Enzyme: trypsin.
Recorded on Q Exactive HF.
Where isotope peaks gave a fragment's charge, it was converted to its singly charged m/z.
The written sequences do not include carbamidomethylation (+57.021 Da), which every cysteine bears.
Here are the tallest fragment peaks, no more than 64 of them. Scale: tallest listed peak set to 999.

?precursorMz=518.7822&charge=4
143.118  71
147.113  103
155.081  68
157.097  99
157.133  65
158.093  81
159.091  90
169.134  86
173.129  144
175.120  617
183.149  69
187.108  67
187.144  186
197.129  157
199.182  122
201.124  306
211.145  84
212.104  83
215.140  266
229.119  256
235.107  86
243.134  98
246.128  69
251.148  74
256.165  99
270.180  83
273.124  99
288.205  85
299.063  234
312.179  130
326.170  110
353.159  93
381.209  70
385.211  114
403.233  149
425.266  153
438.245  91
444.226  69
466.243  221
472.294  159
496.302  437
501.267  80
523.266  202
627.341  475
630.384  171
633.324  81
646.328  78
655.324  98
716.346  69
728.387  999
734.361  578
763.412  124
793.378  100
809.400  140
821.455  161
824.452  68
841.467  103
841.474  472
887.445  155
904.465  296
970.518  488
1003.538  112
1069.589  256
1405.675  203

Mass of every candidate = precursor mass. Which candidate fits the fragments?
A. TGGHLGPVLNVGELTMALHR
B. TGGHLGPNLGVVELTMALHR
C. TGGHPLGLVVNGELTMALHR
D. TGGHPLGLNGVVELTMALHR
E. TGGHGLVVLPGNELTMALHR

Final answer: B, TGGHLGPNLGVVELTMALHR. Totals of matched b and y ions: 11 for A, 15 for B, 9 for C, 12 for D and 10 for E.

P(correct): 0.99
Peaks accounted for: 155.081 (int(GP)); 157.097 (int(GV)); 158.093 (y1-NH3); 175.120 (y1); 187.144 (int(LT-CO)); 197.129 (int(LT-H2O)); 201.124 (int(VE-CO)); 212.104 (int(PN)); 215.140 (int(LT)); 229.119 (int(VE)); 243.134 (int(EL)); 256.165 (int(GVV)); 270.180 (int(LGV)); 312.179 (y2); 353.159 (b4); 385.211 (int(GVVE)); 425.266 (y3); 438.245 (a5); 444.226 (b10-NH3 2+); 466.243 (b5); 496.302 (y4); 523.266 (b6); 627.341 (y5); 716.346 (b8-H2O); 728.387 (y6); 734.361 (b8); 824.452 (y7-NH3); 841.474 (y7); 887.445 (b10-NH3); 904.465 (b10); 970.518 (y8); 1003.538 (b11); 1069.589 (y9)